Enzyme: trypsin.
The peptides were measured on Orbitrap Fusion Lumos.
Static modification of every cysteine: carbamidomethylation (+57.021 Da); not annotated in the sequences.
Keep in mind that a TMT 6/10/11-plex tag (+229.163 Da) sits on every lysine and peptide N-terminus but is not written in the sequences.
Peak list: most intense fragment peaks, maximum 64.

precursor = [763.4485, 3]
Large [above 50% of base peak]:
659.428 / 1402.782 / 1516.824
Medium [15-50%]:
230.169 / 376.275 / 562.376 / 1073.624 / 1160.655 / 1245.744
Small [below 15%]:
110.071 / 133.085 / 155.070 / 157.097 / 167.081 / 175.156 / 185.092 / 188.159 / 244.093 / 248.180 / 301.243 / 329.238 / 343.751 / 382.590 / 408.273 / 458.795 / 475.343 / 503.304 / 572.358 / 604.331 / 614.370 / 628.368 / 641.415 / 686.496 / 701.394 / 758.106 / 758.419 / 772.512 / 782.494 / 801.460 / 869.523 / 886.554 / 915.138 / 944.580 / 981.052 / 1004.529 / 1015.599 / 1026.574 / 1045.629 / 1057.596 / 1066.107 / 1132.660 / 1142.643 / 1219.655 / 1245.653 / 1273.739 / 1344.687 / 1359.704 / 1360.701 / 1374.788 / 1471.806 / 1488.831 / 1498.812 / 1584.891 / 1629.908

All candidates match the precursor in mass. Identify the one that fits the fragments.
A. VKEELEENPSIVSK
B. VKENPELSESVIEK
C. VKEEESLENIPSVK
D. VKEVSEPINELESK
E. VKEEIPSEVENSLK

Final answer: C, VKEEESLENIPSVK. Matched b and y ions stand at 7 for A, 5 for B, 18 for C, 6 for D and 6 for E.

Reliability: secure
Marked peaks: 376.275 y1 +K; 475.343 y2 +V; 562.376 y3 +S; 659.428 y4 +P; 772.512 y5 +I; 886.554 y6 +N; 1015.599 y7 +E; 329.238 b1 +V; 686.496 b2 +K; 343.751 b2^2; 408.273 b3^2 +E; 944.580 b4 +E; 1073.624 b5 +E; 1160.655 b6 +S; 1273.739 b7 +L; 1402.782 b8 +E; 1516.824 b9 +N; 1629.908 b10 +I; 641.415 y4-H2O; 869.523 y6-NH3; 1142.643 b6-H2O; 628.368 b7-H2O^2; 1498.812 b9-H2O; 301.243 a1; 1045.629 a5; 1132.660 a6; 1245.744 a7; 1374.788 a8; 1488.831 a9; 157.097 internal-PS-CO; 167.081 internal-PS-H2O; 185.092 internal-PS; 244.093 internal-EN; 230.169 tag ion